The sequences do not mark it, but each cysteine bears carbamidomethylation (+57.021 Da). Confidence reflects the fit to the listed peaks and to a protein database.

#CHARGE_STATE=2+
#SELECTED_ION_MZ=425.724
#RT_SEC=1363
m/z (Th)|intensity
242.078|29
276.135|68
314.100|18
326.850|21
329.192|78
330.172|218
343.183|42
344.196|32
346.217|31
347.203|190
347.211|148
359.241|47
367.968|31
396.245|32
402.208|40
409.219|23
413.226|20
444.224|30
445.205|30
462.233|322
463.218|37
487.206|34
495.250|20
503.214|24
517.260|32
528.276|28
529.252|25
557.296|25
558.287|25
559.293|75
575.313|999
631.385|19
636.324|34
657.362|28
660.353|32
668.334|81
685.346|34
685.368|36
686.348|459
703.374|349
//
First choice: FQLDTAR 99%
Mods: none
Calculated mass: 849.4345 Da
Protein match: Cell development regulator SpmY (spmY, A0A0H3C7R4)
Residues: 202-208
Taxon: Caulobacter vibrioides
Precursor neutral mass: 849.433 Da
Fragment assignments: y3 at 347.203, y4 at 462.233, y5 at 575.313, y6 at 703.374, b2 at 276.135, y3-18 at 329.192, y3-17 at 330.172, y4-18 at 444.224, y4-17 at 445.205, y5-18 at 557.296, y5-17 at 558.287, y6-18 at 685.368, y6-17 at 686.348, y6-18^2 at 343.183

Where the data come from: Organism of origin: Caulobacter vibrioides NA1000. Periplasmic/OM extraction with Zwittergent, FASP digestion with trypsin or trypsin/Glu-C, nanoElute C18 column, timsTOF Pro PASEF, Mascot search. Sample details: strain: NA1000; medium: PYE. Peptides were generated by digestion with trypsin. Acquired on timsTOF Pro.